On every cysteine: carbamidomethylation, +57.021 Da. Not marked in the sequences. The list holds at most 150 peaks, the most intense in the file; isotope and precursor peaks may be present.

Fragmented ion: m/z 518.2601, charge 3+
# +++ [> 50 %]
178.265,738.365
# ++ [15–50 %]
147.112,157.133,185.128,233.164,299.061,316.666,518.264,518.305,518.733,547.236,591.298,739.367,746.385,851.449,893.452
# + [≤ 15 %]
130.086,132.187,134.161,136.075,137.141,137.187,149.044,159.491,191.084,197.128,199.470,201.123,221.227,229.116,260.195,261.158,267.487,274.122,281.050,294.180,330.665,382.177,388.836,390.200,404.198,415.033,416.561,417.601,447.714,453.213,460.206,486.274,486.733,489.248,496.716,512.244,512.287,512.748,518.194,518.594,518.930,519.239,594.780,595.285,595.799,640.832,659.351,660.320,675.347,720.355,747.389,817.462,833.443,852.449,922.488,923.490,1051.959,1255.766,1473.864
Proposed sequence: SGQHHIFSFFAFK - high, 99%
PTMs: none
Chemical formula: C76H101N19O17
Error: -2.5 ppm
Matched intensity: 31%
From protein: Ankyrin 2 (ANK2, A0A2I3MZ30)
Ions assigned: y1-NH3 at 130.086, y1 at 147.112, b5(2+) at 274.122, y2 at 294.180, b6(2+) at 330.665, int. FSF at 382.177, b7(2+) at 404.198, b8(2+) at 447.714, int. SFFA at 453.213, int. GQHH at 460.206, y12(3+) at 489.248, b9-H2O(2+) at 512.244, y4 at 512.287, b9-H2O(2+) 13C at 512.748, p(3+) at 518.264, p(3+) 13C at 518.594, p(3+) 13C2 at 518.930, a5 at 519.239, b5 at 547.236, b10(2+) at 594.780, b10(2+) 13C at 595.285, y10(2+) at 640.832, y5 at 659.351, b6 at 660.320, y6 at 746.385, y6 13C at 747.389, y7 at 893.452
Apparently also in the isolation window: LAIFTDDIK, charge 2, m/z 518.29; its peaks: b2 at 185.128, y2 at 260.195, y5 at 591.298, y6 at 738.365, y7 at 851.449, y8 at 922.488

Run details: Experimental condition: organism: Papio (baboon). The sample was digested using trypsin. These are HCD spectra acquired on Orbitrap Fusion Lumos.